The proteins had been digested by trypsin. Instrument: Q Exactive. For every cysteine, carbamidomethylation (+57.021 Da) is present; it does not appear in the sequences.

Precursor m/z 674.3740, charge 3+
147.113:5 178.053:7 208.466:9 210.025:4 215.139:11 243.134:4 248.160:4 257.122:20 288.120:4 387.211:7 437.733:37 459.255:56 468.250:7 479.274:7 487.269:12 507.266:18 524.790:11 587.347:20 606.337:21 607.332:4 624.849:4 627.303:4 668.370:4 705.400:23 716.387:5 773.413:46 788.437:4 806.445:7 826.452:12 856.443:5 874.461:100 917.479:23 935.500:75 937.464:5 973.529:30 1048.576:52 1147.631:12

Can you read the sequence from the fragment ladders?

With a charge of 3+, the precursor at m/z 674.3740 amounts to 2020.100 Da as a neutral molecule.

We read the y series from the C-terminus, starting from water plus a proton (19.018):
y1 147.113: +128.095 = K
y2 248.160: +101.047 = T
y4 459.255: +211.095 = a gap that fits N + P (order open)
y5 587.347: +128.092 = K
y6 716.387: +129.040 = E
y7 773.413: +57.026 = G
y8 874.461: +101.048 = T
y9 973.529: +99.068 = V
Gap between the last y ion and the whole peptide (MH+): 1047.58 = a stretch that the mass alone does not identify

Here is the b series, read from the N-terminus and starting from a proton (1.007):
b? 257.122: +256.115 = possibly Q + Q
b? 507.266: +250.144 = a gap that fits H + L/I (order open)
b? 606.337: +99.071 = V
b? 705.400: +99.063 = V
b? 806.445: +101.045 = T
b? 935.500: +129.055 = E
b? 1048.576: +113.076 = L/I

These singly charged ions give only part of the sequence: (256.115 Da)(250.144 Da)VVTELVTGEK(211.095 Da)TK. Each L may be isoleucine.

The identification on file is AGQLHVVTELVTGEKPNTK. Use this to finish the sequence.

The gap of 256.115 is AGQ, calculated 256.117.
The gap of 250.144 is LH, calculated 250.143.
The gap of 211.095 is PN, calculated 211.096.
The peptide's calculated mass is 2020.095 Da.

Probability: 0.99
Annotation:
- y1, 147.113
- int. EL-CO, 215.139
- int. EL, 243.134
- y2, 248.160
- b3, 257.122
- int. TGE, 288.120
- y7²⁺, 387.211
- y8²⁺, 437.733
- y4, 459.255
- b9²⁺, 468.250
- a5, 479.274
- y9²⁺, 487.269
- b5, 507.266
- b10²⁺, 524.790
- y5, 587.347
- b6, 606.337
- b12²⁺, 624.849
- precursor-H2O³⁺, 668.370
- b7, 705.400
- y6, 716.387
- y7, 773.413
- b8-H2O, 788.437
- b8, 806.445
- y15²⁺, 826.452
- y8-H2O, 856.443
- y8, 874.461
- b9-H2O, 917.479
- b9, 935.500
- y9, 973.529
- b10, 1048.576